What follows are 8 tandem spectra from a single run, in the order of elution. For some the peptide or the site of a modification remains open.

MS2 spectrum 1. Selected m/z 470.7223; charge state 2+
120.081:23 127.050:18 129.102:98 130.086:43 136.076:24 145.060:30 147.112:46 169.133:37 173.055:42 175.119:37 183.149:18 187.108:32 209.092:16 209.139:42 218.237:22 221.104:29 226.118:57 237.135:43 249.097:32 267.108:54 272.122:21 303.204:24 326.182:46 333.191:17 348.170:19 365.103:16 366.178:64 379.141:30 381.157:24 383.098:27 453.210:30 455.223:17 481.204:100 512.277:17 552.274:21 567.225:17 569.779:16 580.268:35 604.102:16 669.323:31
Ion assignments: none made
Candidate sequences: no reliable match

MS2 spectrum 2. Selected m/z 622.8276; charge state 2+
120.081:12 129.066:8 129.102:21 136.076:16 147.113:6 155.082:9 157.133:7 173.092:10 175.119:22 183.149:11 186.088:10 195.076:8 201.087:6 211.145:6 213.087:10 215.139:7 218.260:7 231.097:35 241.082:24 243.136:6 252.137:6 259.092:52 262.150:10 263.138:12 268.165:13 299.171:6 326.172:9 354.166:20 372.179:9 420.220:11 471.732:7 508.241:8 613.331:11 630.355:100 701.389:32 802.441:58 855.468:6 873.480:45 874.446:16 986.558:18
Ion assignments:
ion	m/z
y(1) +R	175.119
y(7)	802.441
y(8) +A	873.480
y(9) +I	986.558
b(2) +EE	259.092
b(3) +I	372.179
y(8)-H2O	855.468
b(2)-H2O	241.082
b(3)-H2O	354.166
a(2)	231.097
internal EA-CO	173.092
internal EA	201.087
internal EI-CO	215.139
internal EI	243.136
Candidate sequences:
* EEIAAVKEAER [strong]

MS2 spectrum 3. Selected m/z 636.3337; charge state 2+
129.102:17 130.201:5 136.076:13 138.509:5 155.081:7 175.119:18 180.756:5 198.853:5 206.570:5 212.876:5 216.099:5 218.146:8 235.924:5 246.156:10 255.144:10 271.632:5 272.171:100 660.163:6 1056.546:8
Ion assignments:
ion	m/z
y(1) +R	175.119
y(2) +P	272.171
y(9)	1056.546
y(2)-NH3	255.144
internal GP	155.081
imm Y	136.076
Candidate sequences:
* KSYPSPWGPPR [weak]
* SKDVTDKPPER [very weak]

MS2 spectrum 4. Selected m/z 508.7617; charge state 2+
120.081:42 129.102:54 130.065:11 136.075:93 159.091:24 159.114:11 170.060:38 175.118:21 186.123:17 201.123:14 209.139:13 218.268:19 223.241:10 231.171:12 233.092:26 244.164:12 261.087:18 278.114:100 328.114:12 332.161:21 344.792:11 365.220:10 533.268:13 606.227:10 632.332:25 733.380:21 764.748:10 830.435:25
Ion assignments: none made
Candidate sequences: unknown

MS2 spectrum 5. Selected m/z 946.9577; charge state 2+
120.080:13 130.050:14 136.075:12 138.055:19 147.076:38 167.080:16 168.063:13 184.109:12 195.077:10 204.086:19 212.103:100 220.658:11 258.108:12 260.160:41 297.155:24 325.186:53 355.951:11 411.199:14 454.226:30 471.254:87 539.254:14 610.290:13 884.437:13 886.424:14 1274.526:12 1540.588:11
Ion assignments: none made
Candidate sequences: unidentified

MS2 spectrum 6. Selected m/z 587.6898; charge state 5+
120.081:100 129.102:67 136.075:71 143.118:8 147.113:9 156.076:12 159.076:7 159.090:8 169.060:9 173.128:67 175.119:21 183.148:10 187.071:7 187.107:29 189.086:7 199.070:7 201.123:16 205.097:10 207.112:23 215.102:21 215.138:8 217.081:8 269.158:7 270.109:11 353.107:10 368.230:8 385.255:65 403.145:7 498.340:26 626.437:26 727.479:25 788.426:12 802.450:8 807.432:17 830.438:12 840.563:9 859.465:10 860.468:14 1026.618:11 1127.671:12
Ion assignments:
ion	m/z
y(1) +R	175.119
y(3) +PL	385.255
y(4) +I	498.340
y(5) +K	626.437
y(6) +T	727.479
y(7) +L	840.563
y(9) +GE	1026.618
y(10) +T	1127.671
b(2) +EG	187.071
y(3)-NH3	368.230
b(2)-H2O	169.060
a(2)	159.076
internal VD-CO	187.107
internal SE-CO	189.086
internal SE-H2O	199.070
internal FG	205.097
internal VD	215.102
internal LT	215.138
internal SE	217.081
imm F	120.081
imm Y	136.075
Candidate sequences:
* EGDNSEASFGGVDKNHYTGELTKIPLR [strong]

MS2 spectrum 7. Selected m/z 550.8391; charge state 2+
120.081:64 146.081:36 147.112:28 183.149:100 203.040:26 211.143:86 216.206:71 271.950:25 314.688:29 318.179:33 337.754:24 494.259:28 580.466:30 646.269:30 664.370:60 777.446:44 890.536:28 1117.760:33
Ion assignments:
ion	m/z
y(1) +K	147.112
y(4) +FAE	494.259
y(6) +GL	664.370
y(7) +L	777.446
y(8) +L	890.536
b(2) +LP	211.143
a(2)	183.149
internal GLF	318.179
imm F	120.081
Candidate sequences:
* LPLLGLFAEK [strong]

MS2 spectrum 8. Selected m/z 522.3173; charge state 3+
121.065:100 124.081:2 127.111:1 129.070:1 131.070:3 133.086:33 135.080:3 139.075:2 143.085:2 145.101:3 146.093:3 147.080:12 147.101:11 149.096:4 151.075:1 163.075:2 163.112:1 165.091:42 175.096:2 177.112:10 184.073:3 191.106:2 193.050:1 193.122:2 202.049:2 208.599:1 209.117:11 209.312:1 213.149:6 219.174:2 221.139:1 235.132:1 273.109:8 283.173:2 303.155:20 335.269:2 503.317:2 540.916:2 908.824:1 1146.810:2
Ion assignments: none made
Candidate sequences: no peptide assigned

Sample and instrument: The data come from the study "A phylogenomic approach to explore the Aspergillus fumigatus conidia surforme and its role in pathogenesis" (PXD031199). Conditions of this sample: material: conidial surface peptides (trypsin shaving); medium: potato dextrose agar. Enzyme used for proteolysis: trypsin. Instrument: Q Exactive HF.